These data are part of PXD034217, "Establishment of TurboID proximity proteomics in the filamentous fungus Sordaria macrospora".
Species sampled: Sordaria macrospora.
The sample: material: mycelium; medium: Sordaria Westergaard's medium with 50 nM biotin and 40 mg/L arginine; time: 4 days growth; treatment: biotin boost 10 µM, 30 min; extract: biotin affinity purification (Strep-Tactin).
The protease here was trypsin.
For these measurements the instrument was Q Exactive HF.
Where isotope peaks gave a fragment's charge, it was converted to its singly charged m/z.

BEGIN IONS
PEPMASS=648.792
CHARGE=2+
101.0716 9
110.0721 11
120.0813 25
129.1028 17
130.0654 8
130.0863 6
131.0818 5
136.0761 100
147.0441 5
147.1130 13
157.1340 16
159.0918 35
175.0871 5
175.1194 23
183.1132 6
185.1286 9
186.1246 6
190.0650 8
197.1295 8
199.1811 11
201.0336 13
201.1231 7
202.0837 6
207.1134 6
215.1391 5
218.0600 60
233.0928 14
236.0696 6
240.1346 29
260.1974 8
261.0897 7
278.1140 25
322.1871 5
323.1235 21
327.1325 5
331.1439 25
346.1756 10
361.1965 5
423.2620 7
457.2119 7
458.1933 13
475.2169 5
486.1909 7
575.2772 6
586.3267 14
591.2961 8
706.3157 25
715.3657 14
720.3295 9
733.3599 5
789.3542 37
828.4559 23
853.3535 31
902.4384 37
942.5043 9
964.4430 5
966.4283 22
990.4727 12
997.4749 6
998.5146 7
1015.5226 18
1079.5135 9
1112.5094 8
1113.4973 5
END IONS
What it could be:
1. GC(+57.02)LLM(+15.99)DT(+27.99)TWR 45%
2. GC(+57.02)LLM(+15.99)DTT(+27.99)WR 45%
Too few site-determining ions to place the modification firmly.
Protein: Pyruvate carboxylase (SMACR_05967, A0A8S8ZUM7) | Taxon: Sordaria macrospora | Neutral mass: 1295.569 Da
Identified fragments for the leading candidate:
* 159.0918 = immonium W
* 175.1194 = y1
* 190.0650 = a2
* 218.0600 = b2
* 331.1439 = b3
* 361.1965 = y2
* 591.2961 = y4
* 706.3157 = y5
* 789.3542 = y6-CH4SO
* 853.3535 = y6
* 902.4384 = y7-CH4SO
* 966.4283 = y7
* 1015.5226 = y8-CH4SO
* 1079.5135 = y8